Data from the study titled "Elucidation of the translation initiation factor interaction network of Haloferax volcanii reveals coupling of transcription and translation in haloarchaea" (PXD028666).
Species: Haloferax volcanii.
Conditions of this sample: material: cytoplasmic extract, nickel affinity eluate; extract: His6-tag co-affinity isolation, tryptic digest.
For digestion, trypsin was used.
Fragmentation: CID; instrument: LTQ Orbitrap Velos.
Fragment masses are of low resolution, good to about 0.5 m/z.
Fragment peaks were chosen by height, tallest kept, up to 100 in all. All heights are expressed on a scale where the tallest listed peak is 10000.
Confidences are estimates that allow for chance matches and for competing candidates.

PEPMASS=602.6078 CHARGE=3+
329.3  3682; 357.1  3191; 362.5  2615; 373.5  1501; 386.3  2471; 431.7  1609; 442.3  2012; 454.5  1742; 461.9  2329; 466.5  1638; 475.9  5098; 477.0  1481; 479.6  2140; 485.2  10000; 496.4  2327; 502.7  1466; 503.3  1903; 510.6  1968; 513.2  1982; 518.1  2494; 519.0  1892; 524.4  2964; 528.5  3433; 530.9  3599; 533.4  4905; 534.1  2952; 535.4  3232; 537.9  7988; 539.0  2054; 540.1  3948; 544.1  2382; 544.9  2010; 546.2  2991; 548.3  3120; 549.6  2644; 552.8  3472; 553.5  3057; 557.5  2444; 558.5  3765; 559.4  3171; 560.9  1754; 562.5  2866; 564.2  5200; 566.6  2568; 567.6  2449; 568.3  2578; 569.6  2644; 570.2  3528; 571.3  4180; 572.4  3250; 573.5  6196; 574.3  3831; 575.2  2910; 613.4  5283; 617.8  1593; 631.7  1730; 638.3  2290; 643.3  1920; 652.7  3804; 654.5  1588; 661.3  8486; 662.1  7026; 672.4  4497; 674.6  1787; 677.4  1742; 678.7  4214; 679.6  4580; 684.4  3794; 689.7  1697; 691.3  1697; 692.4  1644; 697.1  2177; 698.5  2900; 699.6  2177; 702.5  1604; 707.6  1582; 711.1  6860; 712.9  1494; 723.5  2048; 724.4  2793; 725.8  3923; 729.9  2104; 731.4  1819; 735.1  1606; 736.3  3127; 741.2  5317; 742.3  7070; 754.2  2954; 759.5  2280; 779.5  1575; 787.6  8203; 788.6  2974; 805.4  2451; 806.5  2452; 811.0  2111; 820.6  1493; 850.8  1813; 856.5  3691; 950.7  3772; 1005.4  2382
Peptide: VTRPFADYDQQVDHD
Conf.: 99%
Mods: none; Chemical formula: C78H112N22O28; Precursor error: -0.0 ppm; Share of listed intensity explained: 25%; Bond coverage: 7 of 14; Peptide ends: one end was not made by the enzyme; Residues the ladder does not order: V1-A6, D13-D15
Peak annotations:
* 485.2 = y4+
* 661.3 = b11++
* 787.6 = b7+
* 711.1 = b12++
* 741.2 = y6+
* 613.4 = y5+
* 475.9 = b8++
* 533.4 = b9++
* 672.4 = b6+
* 950.7 = b8+
* 856.5 = y7+
* 329.3 = a3+
* 788.6 = b7+ isotope
* 386.3 = y3+
* 510.6 = y8++
* 654.5 = b6-H2O+